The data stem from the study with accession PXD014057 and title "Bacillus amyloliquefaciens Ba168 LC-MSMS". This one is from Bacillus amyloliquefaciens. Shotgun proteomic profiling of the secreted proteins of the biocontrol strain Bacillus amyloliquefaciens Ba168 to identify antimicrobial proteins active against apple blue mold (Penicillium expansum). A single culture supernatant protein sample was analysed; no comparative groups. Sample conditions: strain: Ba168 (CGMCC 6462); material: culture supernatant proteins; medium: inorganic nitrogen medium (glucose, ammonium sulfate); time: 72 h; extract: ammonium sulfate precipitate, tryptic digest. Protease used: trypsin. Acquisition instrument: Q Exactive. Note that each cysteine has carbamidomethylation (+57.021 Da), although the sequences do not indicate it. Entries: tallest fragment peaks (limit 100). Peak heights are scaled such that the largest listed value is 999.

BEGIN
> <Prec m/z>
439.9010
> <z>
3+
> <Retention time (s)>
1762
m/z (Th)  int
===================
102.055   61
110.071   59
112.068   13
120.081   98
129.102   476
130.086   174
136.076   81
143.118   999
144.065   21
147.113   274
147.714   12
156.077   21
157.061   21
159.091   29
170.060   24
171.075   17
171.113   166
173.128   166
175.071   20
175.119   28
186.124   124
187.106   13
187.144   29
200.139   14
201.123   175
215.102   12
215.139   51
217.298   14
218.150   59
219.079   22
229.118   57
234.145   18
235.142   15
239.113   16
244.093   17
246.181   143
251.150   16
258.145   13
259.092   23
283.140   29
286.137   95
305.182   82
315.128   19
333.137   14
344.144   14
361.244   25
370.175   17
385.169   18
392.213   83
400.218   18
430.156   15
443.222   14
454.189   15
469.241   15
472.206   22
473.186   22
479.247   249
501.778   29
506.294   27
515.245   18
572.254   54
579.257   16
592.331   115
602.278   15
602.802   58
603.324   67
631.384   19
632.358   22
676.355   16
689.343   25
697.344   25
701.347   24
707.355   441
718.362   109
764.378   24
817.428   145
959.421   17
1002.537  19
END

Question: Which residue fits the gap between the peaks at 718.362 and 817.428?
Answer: The gap comes to 99.066. The residue that fits is valine (V), residue mass 99.068.

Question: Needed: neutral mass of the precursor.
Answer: 1316.681 Da, the result of (m/z minus 1.00728) times 3.

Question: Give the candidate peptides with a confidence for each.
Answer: LSDGKVDVEEVK
Estimated confidence: high

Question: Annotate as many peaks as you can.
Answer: y1-18 = 129.10 | y1 = 147.11 | b2 = 201.12 | y1-17 = 130.09 | a2 = 173.13 | y7 = 817.43 | y2 = 246.18 | y6 = 718.36 | imm(E) = 102.06 | y11(2+) = 602.80 | y9(2+) = 501.78 | b7-18 = 697.34 | internal-DVEE = 473.19 | y9 = 1002.54 | y7-18(2+) = 400.22 | internal-DVE = 344.14

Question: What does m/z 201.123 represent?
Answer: That peak, m/z 201.123, is b2: the first 2 residues (LS), charge 1+.

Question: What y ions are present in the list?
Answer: y1, y2, y6, y7, y9 and y11.

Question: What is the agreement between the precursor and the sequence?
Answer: Expected m/z 439.9014; deviation -0.9 ppm.

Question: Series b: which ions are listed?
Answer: b2.